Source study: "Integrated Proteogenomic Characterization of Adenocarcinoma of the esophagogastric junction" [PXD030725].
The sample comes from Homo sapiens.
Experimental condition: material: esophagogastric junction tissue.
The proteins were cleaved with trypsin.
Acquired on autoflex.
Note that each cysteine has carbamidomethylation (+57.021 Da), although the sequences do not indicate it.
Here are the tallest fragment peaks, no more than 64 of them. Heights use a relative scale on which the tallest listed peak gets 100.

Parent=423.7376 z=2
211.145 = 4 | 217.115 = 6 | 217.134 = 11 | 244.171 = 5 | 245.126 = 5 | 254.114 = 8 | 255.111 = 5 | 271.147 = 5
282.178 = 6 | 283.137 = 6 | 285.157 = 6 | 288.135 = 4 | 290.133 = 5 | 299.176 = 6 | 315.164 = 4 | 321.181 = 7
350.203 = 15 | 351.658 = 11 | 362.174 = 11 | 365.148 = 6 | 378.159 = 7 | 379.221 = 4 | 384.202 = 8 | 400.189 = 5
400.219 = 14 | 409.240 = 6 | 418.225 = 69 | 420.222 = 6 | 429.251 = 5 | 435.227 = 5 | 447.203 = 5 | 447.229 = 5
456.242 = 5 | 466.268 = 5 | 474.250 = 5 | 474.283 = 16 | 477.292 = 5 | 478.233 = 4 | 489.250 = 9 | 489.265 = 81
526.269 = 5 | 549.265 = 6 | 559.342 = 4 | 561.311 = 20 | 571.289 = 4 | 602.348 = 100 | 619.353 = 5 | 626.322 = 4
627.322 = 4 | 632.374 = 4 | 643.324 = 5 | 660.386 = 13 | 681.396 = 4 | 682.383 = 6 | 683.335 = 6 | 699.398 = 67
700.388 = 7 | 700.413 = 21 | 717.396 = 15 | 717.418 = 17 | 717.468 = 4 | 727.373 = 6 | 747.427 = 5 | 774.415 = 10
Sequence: FPLAPSSK - 99%
Modified residues: none; Molecular formula: C40H63N9O11; Calculated mass: 845.4647 Da; Bond coverage: 5 of 7; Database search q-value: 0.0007; Order not fixed by the main ion series: S6-K8
Explained peaks:
ion	m/z
y3	321.18
y4	418.23
y5	489.27
y6	602.35
y7	699.40
y7++	350.20
b2	245.13
b4	429.25
y2-NH3	217.12
y4-H2O	400.22
y7-H2O	681.40
y7-NH3	682.38
a2	217.13
internal PLA	282.18